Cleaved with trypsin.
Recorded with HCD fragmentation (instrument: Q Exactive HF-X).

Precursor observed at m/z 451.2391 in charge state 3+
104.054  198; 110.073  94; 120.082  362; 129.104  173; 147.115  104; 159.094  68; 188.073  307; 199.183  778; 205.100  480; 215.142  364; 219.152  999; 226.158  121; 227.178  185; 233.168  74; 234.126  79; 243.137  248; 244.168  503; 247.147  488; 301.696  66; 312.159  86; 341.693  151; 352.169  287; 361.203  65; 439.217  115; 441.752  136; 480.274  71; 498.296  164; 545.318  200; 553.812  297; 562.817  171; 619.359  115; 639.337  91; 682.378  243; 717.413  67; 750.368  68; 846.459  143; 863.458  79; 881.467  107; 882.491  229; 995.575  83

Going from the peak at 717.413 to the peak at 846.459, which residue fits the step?
They sit 129.046 apart, and that matches glutamate (E) (residue mass 129.043).

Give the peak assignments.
{"y2 +WR": 361.203, "y4²⁺ +LK": 301.696, "y5 +D": 717.413, "y6 +E": 846.459, "y7²⁺ +I": 480.274, "y8²⁺ +F": 553.812, "imm. M": 104.054, "imm. F": 120.082, "imm. W": 159.094}

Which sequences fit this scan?
1. MNFIEDLKWR 0.99

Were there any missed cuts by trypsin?
It contains 1, located after K8.

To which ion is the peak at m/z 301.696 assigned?
m/z: 301.696 | Ion: y4²⁺ | Description: the last 4 residues (LKWR), charge 2+

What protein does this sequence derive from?
Tyrosine--tRNA ligase (tyrS, A0AB35FZJ7, Leuconostoc gelidum), residues 1 to 10 (other genes whose proteins hold it: 1).

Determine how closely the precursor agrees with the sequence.
The deviation from the calculated m/z of 451.2324 is +14.8 ppm.